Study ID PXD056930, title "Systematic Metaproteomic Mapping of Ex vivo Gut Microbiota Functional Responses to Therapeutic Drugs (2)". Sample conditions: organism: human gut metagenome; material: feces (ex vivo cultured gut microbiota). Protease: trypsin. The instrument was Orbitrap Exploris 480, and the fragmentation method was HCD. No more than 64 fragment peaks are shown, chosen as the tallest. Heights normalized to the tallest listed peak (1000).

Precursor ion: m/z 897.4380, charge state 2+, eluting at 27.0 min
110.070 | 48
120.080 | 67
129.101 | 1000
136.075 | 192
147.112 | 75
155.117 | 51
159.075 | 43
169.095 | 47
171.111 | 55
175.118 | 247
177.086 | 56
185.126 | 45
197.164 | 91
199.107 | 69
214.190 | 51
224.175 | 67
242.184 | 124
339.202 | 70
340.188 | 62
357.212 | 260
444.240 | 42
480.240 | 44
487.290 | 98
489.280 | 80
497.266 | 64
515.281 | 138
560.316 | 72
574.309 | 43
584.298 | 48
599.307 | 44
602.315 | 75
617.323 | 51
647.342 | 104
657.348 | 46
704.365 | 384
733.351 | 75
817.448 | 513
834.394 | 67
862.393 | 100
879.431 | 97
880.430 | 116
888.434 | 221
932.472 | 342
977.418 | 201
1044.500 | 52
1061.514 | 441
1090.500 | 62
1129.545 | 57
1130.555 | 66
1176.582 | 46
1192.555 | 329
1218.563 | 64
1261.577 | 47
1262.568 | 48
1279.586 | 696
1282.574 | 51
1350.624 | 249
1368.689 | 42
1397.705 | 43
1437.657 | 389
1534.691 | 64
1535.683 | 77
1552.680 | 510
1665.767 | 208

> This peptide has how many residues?
Its length is 17 residues.

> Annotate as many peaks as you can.
- 175.118: y_1
- 489.280: y_4
- 560.316: y_5
- 647.342: y_6
- 704.365: y_7
- 817.448: y_8
- 932.472: y_9
- 1061.514: y_10
- 1192.555: y_11
- 1279.586: y_12
- 1350.624: y_13
- 1437.657: y_14
- 1552.680: y_15
- 1665.767: y_16
- 242.184: b_2
- 357.212: b_3
- 444.240: b_4
- 515.281: b_5
- 602.315: b_6
- 733.351: b_7
- 862.393: b_8
- 977.418: b_9
- 1090.500: b_10
- 1261.577: y_12-H2O
- 1262.568: y_12-NH3
- 224.175: b_2-H2O
- 339.202: b_3-H2O
- 340.188: b_3-NH3
- 497.266: b_5-H2O
- 584.298: b_6-H2O
- 214.190: a_2
- 834.394: a_8
- 888.434: precursor-H2O^2
- 159.075: int SA
- 171.111: int LG

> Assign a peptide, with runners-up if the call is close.
- KLDSASMEDLGSASQVR (almost certain, 99%)

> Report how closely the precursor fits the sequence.
The calculated m/z is 897.4385, so the error is -0.6 ppm.